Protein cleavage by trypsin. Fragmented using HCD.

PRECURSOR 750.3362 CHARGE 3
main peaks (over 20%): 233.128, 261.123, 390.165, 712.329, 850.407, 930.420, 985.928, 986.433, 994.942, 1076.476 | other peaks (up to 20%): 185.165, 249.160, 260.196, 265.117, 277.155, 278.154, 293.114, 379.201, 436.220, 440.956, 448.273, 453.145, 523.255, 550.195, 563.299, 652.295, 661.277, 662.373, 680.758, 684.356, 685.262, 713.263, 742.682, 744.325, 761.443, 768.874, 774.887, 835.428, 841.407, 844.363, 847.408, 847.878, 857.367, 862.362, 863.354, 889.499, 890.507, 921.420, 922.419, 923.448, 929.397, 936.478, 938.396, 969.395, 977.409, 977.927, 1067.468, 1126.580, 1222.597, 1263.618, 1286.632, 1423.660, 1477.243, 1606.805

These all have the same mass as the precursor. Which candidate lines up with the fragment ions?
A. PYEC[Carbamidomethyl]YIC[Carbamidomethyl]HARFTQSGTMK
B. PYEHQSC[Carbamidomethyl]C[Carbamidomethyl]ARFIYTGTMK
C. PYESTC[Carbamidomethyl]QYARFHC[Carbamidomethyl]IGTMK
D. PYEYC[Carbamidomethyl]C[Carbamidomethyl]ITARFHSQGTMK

Answer: A
Compare the matched b and y ions: 18 for A, 9 for B, 9 for C and 12 for D.

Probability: 0.99
Fragment annotation:
ion	m/z
a2	233.13
y16++	994.94
y15++	930.42
b2	261.12
y17++	1076.48
b16++	986.43
y14++	850.41
y16-H2O++	985.93
b3	390.17
y12++	712.33
y13++	768.87
y2	278.15
y12	1423.66
YI-CO internal	249.16
y5	523.26
y4	436.22
YEC[Carbamidomethyl] internal	453.15
a5	685.26
b4	550.20
YE-CO internal	265.12
y17-H2O++	1067.47
y15-H2O++	921.42
y10	1126.58
parent-H2O+++	744.33
b16-H2O++	977.41
y3	379.20
y11	1263.62
y14-H2O++	841.41
b16-NH3++	977.93
b5	713.26
YE internal	293.11
YI internal	277.16